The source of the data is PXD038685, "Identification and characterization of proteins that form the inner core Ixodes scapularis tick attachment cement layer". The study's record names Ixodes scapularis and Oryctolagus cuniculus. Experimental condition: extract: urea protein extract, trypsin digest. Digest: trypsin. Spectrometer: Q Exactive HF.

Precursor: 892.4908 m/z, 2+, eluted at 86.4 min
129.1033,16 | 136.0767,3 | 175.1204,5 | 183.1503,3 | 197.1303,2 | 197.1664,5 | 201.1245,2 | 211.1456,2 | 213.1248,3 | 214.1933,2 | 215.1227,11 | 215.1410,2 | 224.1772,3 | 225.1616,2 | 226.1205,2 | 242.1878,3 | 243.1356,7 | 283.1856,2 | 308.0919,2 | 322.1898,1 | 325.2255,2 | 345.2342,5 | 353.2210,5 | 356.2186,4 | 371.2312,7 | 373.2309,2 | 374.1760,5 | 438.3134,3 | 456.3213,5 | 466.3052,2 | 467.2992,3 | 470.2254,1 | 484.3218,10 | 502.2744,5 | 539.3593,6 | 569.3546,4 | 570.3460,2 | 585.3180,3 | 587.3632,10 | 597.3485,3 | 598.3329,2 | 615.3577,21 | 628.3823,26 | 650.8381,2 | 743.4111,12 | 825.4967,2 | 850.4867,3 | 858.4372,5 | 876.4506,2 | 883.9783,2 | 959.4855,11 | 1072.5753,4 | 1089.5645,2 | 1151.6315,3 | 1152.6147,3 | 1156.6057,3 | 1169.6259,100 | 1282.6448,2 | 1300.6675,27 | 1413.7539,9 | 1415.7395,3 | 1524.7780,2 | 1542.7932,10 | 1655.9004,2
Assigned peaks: y1 +R = 175.1204, y4 +LVP = 484.3218, y10²⁺ = 650.8381, y12 +EL = 1542.7932, y13 +L = 1655.9004, b10 = 1300.6675, b11 +L = 1413.7539, y4-NH3 = 467.2992, y9-NH3 = 1169.6259, y9-NH3²⁺ = 585.3180, y12-H2O = 1524.7780, b10-H2O = 1282.6448, precursor-NH3²⁺ = 883.9783, VP internal = 197.1303, LE-CO internal = 215.1410, LE internal = 243.1356, LEL internal = 356.2186
Likeliest peptide: QLELNERTC[Carbamidomethyl]RLVPR (90%)
Mods: carbamidomethylation on C9
Precursor mass error: +8.3 ppm
Matched intensity: 46%
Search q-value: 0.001
Residues the ladder does not order: E3-L4, N5-R10, V12-P13